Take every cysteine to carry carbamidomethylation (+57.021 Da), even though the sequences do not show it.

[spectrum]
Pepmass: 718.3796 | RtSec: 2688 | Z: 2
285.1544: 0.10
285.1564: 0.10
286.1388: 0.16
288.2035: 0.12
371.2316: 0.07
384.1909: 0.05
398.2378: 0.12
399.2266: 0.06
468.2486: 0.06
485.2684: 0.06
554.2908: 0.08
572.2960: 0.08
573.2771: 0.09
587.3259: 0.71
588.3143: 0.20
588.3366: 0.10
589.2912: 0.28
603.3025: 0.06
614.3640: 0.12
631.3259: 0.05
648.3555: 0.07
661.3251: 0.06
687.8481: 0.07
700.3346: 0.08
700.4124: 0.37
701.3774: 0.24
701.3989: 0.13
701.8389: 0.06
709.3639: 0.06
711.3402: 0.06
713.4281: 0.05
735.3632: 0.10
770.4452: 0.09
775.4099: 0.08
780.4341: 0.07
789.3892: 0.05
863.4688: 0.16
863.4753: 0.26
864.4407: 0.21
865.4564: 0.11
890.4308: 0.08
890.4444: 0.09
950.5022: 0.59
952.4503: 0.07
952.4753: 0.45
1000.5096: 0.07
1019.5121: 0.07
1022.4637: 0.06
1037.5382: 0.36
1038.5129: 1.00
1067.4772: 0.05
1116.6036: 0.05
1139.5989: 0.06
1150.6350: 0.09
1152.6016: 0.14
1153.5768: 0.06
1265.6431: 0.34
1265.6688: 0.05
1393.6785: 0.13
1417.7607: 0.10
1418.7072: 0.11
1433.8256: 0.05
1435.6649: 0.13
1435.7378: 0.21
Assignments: y2 (288.2035), y5 (587.3259), y6 (700.4124), y7 (863.4753), y8 (950.5022), y9 (1037.5382), y10 (1150.6350), y11 (1265.6431), b3 (286.1388), b4 (399.2266), b6 (573.2771), y9-H2O (1019.5121), b5-H2O (468.2486), a4 (371.2316), prec-H2O^2+ (709.3639)
Best candidate: AVN[Deamidated]LSSYIGQNIR 90%; alternatively AVNLSSYIGQNIR isolated at M+1 10%
Deamidation and a 13C precursor both add about 1 Da.
Formula: C62H102N18O21
Calculated monoisotopic mass: 1434.7467 Da
Mass error: -1.4 ppm
Matched intensity: 36%
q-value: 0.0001
Order taken from the database: A1-V2, G9-N11, I12-R13

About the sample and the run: The material is from Chryseobacterium nematophagum. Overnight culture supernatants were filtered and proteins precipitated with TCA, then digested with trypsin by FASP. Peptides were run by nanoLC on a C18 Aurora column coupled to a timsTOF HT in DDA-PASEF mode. Proteolytic enzyme: trypsin. The experiment used timsTOF HT as its mass spectrometer.